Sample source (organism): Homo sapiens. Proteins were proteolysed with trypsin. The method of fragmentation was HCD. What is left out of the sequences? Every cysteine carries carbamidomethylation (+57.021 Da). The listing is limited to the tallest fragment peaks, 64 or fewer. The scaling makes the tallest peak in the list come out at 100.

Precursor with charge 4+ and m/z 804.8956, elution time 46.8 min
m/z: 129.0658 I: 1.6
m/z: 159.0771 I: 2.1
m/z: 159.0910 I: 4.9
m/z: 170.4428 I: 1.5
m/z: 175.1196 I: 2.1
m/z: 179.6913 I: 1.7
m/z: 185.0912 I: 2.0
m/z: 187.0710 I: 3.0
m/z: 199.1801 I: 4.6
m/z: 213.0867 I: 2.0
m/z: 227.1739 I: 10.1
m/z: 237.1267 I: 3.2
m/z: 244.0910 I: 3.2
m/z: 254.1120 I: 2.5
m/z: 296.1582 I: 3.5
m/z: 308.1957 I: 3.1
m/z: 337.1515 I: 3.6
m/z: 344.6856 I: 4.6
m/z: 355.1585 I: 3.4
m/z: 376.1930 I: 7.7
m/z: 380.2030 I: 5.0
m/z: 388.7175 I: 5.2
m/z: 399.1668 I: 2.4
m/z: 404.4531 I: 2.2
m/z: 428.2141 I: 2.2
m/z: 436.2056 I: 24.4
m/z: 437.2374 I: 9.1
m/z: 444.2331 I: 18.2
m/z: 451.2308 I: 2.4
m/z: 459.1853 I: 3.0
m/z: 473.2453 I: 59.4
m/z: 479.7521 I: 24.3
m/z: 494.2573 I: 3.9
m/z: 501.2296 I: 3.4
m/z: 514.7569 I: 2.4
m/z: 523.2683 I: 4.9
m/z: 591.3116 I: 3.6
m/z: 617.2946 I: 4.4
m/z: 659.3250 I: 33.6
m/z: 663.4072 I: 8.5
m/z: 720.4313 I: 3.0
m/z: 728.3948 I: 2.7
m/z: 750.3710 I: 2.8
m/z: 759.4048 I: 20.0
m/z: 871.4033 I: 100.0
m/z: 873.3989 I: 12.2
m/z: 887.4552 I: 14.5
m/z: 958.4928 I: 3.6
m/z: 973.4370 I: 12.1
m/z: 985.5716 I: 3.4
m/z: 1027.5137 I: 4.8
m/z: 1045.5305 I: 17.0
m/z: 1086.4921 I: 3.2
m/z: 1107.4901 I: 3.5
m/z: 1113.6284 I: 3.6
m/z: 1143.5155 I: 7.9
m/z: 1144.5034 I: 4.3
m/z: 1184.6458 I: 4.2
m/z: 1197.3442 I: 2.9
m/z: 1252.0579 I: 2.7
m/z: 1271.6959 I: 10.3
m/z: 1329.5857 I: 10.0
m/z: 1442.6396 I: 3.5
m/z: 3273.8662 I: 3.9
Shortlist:
1. ILPPLEGPPAQASPSSTMLGEGSQPDWPGGSR	99%
Modified residues: none; Elemental formula: C140H218N38O47S; Error: -0.8 ppm; From protein: E3 ubiquitin-protein ligase Jade-2 (JADE2, Q9NQC1); Residues: 105-136; Order taken from the database: P3-E6, P8-A10, A12-S13, P14-L19, G20-E21, S23-Q24, P25-D26, G29-S31
Identified fragments: 175.1196: y1, 376.1930: y4, 473.2453: y5, 237.1267: y5++, 659.3250: y6, 871.4033: y8, 436.2056: y8++, 1086.4921: y10, 1143.5155: y11, 1329.5857: y13, 973.4370: y19++, 227.1739: b2, 663.4072: b6, 720.4313: b7, 985.5716: b10, 1113.6284: b11, 1271.6959: b13, 1107.4901: y22-H2O++, 199.1801: a2, 159.0771: int AS, 185.0912: int SP, 187.0710: int EG, 213.0867: int PD, 244.0910: int GEG, 308.1957: int LPP, 399.1668: int PDW, 437.2374: int PPLE, 494.2573: int PPLEG, 591.3116: int PPLEGP, 617.2946: int PSSTML, 159.0910: Imm-W